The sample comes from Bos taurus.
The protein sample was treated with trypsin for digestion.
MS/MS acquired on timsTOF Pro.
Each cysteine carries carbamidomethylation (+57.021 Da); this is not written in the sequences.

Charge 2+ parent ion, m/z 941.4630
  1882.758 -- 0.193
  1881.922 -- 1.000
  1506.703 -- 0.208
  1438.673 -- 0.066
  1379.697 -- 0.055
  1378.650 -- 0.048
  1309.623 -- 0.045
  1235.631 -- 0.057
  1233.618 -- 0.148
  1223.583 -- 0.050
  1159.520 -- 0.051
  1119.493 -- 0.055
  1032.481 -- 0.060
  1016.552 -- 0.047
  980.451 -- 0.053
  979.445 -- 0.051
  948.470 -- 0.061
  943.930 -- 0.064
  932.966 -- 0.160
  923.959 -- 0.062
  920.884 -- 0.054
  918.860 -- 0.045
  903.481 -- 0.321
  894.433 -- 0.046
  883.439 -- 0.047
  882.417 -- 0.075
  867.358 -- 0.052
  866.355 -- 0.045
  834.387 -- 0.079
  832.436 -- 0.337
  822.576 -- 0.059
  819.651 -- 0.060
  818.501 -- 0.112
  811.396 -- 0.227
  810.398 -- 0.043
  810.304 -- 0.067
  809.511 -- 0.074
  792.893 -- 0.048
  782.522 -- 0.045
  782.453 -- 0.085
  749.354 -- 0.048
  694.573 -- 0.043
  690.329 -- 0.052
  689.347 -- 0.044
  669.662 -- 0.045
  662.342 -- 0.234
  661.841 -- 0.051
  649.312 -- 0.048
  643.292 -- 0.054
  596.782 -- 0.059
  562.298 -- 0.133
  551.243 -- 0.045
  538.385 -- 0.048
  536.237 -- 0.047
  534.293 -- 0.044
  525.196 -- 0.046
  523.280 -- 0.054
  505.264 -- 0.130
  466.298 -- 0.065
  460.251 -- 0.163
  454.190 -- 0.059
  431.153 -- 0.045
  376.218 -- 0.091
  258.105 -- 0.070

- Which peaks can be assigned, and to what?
  y4	460.251
y6 +TT	662.342
y8 +GL	832.436
y9 +A	903.481
y10 +I	1016.552
y12 +GC	1233.618
y14 2+ +GS	689.347
y15 +E	1506.703
y16 2+ +L	810.398
b3 +VYL	376.218
b4 +E	505.264
b6 +GS	649.312
b8 +GC	866.355
b9 +I	979.445
b10-H2O	1032.481
p-NH3 2+	932.966
p	1881.922
b9 M+1	980.451

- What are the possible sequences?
  VYLEGSGCIAGLTTPSTR (99%)

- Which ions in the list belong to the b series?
  b3, b4, b6, b8 and b9.

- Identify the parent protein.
  Epiplakin 1 (EPPK1, A0A3Q1LMV9), residues 1889 to 1906.